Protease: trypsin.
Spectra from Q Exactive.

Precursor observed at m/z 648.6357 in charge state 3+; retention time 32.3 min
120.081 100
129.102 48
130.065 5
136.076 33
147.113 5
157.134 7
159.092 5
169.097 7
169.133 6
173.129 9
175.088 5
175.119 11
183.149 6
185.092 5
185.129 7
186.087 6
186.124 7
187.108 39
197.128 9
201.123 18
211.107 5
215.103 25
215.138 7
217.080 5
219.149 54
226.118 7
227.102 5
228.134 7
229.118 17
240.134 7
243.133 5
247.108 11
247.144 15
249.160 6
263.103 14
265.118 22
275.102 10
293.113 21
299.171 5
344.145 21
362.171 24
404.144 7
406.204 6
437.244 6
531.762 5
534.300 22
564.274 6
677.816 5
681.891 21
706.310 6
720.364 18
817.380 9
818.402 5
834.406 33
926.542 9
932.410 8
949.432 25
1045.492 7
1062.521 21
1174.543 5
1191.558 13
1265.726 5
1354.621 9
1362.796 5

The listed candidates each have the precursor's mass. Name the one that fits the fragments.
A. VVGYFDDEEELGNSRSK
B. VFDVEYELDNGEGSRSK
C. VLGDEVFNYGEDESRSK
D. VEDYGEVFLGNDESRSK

B - VFDVEYELDNGEGSRSK. b and y ions that find a matching peak: 1 for A, 12 for B, 1 for C and 3 for D.

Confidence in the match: 99%
Assigned peaks:
imm F 120.081
y(1)-18 129.102
imm Y 136.076
y(1) 147.113
internal DV-28 187.108
internal VE-28 201.123
internal VE-18 211.107
internal DV 215.103
internal EL-28 215.138
a(2) 219.149
internal VE 229.118
internal EL 243.133
b(2) 247.144
internal FD 263.103
internal EY-28 265.118
internal EY-18 275.102
internal EY 293.113
internal DVE 344.145
b(3) 362.171
y(10)^2 531.762
y(5) 534.300
y(12)^2 677.816
y(7) 720.364
y(8)-17 817.380
y(8) 834.406
y(9)-17 932.410
y(9) 949.432
y(10)-17 1045.492
y(10) 1062.521
y(11)-17 1174.543
y(11) 1191.558
y(12) 1354.621